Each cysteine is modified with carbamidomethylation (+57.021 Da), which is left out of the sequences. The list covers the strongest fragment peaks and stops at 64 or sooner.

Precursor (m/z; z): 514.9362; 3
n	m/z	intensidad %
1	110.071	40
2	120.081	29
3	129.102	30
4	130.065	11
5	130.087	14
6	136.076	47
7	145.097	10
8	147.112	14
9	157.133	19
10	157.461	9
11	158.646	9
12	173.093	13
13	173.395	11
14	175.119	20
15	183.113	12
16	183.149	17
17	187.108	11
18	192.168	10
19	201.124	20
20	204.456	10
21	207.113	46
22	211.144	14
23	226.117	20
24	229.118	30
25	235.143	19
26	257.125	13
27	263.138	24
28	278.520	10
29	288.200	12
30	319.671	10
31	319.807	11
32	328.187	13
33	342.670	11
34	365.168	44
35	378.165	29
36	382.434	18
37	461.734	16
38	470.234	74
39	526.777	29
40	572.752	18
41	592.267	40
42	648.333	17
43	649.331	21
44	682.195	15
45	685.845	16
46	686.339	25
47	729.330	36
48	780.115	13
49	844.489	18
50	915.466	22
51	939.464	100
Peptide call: IDVYLPLHSSQDR
Confidence: 0.99
Modifications: none | Molecular formula: C68H107N19O22 | Calculated mass: 1541.7838 Da | Precursor error: +1.9 ppm | Matched intensity: 54% | Bonds covered: 7 of 12 | Organism: Homo sapiens | Observed mass: 1541.787 Da
Matched peaks: 939.46 y8, 470.23 y8²⁺, 136.08 imm(Y), 365.17 y6²⁺, 110.07 imm(H), 592.27 y5, 729.33 y6, 229.12 b2, 526.78 y9²⁺, 378.17 internal DVY, 263.14 internal VY, 649.33 y11-NH3²⁺, 175.12 y1, 201.12 a2, 235.14 internal VY-CO, 183.15 internal LP-CO, 211.14 internal LP, 328.19 b3

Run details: The biological material was derived from Homo sapiens. Sample details: material: cell line lysate, R-catcher-enriched proteins; treatment: R-catcher pull-down (N-terminal arginylation binder); extract: whole-protein tryptic digest, high-pH RPLC fractionated; fraction: high-pH fraction 10. Proteolytic enzyme: trypsin. The mass spectrometer used was Q Exactive, with HCD as the fragmentation method.